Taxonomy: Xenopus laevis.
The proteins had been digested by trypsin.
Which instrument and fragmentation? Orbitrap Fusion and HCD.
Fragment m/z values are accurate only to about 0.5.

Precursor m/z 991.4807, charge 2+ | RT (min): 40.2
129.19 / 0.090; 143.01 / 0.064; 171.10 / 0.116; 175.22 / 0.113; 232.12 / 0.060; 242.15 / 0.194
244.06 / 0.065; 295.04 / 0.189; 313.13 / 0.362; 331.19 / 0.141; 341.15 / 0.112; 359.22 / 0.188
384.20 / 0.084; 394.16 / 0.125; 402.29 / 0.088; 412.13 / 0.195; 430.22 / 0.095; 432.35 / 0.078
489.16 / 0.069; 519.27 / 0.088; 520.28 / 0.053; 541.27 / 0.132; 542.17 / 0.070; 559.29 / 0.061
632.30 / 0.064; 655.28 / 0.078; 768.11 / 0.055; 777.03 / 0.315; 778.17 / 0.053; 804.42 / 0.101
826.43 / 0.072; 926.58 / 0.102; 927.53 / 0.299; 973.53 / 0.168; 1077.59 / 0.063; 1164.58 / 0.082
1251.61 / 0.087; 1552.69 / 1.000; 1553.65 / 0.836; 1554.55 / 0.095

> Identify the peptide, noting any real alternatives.
AASTVPCTSSTGDTTITGVGR (prob. 98%)

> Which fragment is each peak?
175.22 -> y1 | 232.12 -> y2 | 489.16 -> y5 | 804.42 -> y8 | 1077.59 -> y11 | 1164.58 -> y12 | 1251.61 -> y13 | 1552.69 -> y16 | 777.03 -> y16++ | 826.43 -> y17++ | 143.01 -> b2 | 430.22 -> b5 | 412.13 -> b5-H2O | 402.29 -> a5 | 313.13 -> b4-H2O or y3-H2O | 331.19 -> b4 or y3 | 1553.65 -> y16 isotope

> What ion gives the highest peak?
m/z 1552.69 is y16: the last 16 residues (PCTSSTGDTTITGVGR), charge 1+.

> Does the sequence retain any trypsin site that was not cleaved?
The peptide contains none.

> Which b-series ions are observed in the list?
b2 and b5.